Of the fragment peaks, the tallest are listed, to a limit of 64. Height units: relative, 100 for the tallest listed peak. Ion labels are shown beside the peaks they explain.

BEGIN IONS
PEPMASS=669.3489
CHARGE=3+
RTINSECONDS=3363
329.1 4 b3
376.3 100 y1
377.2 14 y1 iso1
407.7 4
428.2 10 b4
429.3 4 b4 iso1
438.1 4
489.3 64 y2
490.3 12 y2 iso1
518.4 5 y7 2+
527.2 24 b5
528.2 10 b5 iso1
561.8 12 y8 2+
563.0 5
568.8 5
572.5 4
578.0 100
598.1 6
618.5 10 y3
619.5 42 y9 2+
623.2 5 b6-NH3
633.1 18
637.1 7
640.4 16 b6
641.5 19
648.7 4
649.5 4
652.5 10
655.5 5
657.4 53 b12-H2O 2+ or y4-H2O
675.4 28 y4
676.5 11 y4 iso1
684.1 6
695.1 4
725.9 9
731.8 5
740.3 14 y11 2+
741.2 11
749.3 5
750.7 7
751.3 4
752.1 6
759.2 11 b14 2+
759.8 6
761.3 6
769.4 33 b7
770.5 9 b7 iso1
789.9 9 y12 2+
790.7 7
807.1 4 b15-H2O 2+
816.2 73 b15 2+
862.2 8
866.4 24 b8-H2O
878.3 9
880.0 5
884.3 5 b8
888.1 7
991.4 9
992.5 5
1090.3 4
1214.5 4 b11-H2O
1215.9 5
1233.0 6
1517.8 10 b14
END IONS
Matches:
1. NVDVVLEDSC(cam)TVGEIK(tmt), probability 99%
Modifications: carbamidomethylation on C10 and a TMT 6/10/11-plex tag on K16
Monoisotopic mass: 2005.0241 Da
Mass error: +0.4 ppm
Bonds covered: 11 of 15
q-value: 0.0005
Protein's organism: Mus musculus

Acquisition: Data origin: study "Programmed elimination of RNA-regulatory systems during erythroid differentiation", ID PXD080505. Organisms in this study: Homo sapiens and Mus musculus. The sample: material: sorted blood reticulocytes; method: TMT multiplexed, SPS-MS3 with FAIMS; fraction: BPRP fraction 04. Protease: trypsin. Peptides were fragmented with CID. MS2 resolution: low (0.5 m/z tolerance).